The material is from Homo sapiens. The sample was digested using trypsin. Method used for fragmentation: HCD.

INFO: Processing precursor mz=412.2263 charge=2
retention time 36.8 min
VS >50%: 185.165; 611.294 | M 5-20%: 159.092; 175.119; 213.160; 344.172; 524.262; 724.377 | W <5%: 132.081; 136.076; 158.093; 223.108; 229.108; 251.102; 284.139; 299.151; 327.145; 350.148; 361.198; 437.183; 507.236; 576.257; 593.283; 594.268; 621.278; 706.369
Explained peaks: 175.12 [y1]; 361.20 [y2]; 524.26 [y3]; 611.29 [y4]; 724.38 [y5]; 213.16 [b2]; 158.09 [y1-17]; 344.17 [y2-17]; 507.24 [y3-17]; 593.28 [y4-18]; 594.27 [y4-17]; 706.37 [y5-18]; 185.17 [a2]; 223.11 [internal SY-28]; 251.10 [internal SY]; 350.15 [internal YW]; 437.18 [internal SYW]; 136.08 [imm Y]; 159.09 [imm W]
Top candidate: VISYWR [98%]
Modifications: none
Elemental formula: C40H58N10O9
Calculated mass: 822.4388 Da
Precursor mass error: -0.9 ppm
Intensity explained: 94%
Bond coverage: 5 of 5
Precursor neutral mass: 822.438 Da